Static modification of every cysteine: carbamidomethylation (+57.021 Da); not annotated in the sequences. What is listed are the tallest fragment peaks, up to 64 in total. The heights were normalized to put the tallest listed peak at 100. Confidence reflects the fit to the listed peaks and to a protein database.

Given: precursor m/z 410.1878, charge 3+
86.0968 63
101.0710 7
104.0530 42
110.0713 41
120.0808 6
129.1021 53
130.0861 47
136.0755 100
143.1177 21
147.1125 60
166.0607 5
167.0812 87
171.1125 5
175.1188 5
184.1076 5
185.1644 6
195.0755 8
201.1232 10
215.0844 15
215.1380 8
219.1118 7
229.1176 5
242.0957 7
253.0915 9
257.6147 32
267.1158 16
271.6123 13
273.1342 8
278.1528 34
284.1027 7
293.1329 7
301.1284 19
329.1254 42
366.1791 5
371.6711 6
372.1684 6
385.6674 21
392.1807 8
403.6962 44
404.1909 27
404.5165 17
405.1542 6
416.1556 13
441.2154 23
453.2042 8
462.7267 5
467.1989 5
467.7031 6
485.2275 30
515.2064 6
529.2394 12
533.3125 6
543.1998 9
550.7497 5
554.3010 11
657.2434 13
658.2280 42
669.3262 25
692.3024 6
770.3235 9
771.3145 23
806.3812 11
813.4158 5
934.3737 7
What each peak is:
- 136.0755: immonium Y
- 86.0968: immonium L/I
- 147.1125: y1
- 129.1021: y1-18
- 130.0861: y1-17
- 403.6962: y6^2+
- 658.2280: b5-17
- 329.1254: b5-18^2+
- 104.0530: immonium M
- 110.0713: immonium H
- 278.1528: y2
- 485.2275: y7^2+
- 669.3262: y5
- 441.2154: y3
- 771.3145: b6-17
- 385.6674: b6-18^2+
- 301.1284: YH internal
- 271.6123: b4-18^2+
- 416.1556: YHD internal
- 657.2434: b5-18
- 529.2394: YHDL internal
- 554.3010: y4
- 806.3812: y6
- 201.1232: DL-28 internal
- 543.1998: b4-17
- 770.3235: b6-18
- 253.0915: HD internal
- 392.1807: DLY internal
- 273.1342: YH-28 internal
- 934.3737: b7-17
- 242.0957: b2-18
- 101.0710: a1
- 405.1542: b3-18
- 467.7031: b7-18^2+ iso1
- 366.1791: HDL internal
- 550.7497: y8^2+
- 467.1989: b7-18^2+
- 229.1176: DL internal
Putative peptide: QMYHDLYMK [very strong, 99%]
Modifications: none; Molecular formula: C55H81N13O15S2; Theoretical neutral mass: 1227.5417 Da; Cleavages seen: 8 of 8; Organism: Nezara viridula; Stretches of unproven order: none

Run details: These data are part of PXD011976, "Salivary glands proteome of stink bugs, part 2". The sample originates from Nezara viridula. Sample details: material: salivary glands; sex and stage: mature female; extract: soluble protein extract, trypsin digest. Digestion protease: trypsin. Measurements were performed with Q Exactive Plus as the instrument.